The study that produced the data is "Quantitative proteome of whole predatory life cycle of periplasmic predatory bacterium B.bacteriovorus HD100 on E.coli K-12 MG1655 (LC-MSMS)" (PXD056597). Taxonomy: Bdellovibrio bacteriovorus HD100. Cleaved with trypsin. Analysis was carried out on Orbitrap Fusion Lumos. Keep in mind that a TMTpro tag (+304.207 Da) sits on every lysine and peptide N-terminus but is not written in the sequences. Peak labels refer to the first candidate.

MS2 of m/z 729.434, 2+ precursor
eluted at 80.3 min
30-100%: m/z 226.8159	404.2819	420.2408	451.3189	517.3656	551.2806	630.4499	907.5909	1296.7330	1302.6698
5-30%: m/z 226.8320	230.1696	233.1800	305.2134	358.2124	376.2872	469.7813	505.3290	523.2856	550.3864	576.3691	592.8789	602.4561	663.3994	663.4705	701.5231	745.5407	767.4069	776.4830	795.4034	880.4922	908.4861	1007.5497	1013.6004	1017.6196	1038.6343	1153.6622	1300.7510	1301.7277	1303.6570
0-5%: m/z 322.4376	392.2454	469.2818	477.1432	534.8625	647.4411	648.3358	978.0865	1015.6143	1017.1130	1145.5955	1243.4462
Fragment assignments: 451.3189 (y1+), 550.3864 (y2+), 663.4705 (y3+), 907.5909 (y5+), 1038.6343 (y6+), 420.2408 (b1+), 551.2806 (b2+), 648.3358 (b3+), 795.4034 (b4+), 908.4861 (b5+), 1007.5497 (b6+), 392.2454 (a1+), 523.2856 (a2+), 767.4069 (a4+), 880.4922 (a5+), 358.2124 (internal PFL), 305.2134 (tag ion)
Peptide call: DMPFLVK, probability 99%
Modified residues: only the fixed ones; Chemical formula: C56[13C]14H114N10[15N]4O16S; Calculated mass: 1456.8609 Da; Intensity explained: 40%; Taxon: Bdellovibrio bacteriovorus; Order taken from the database: none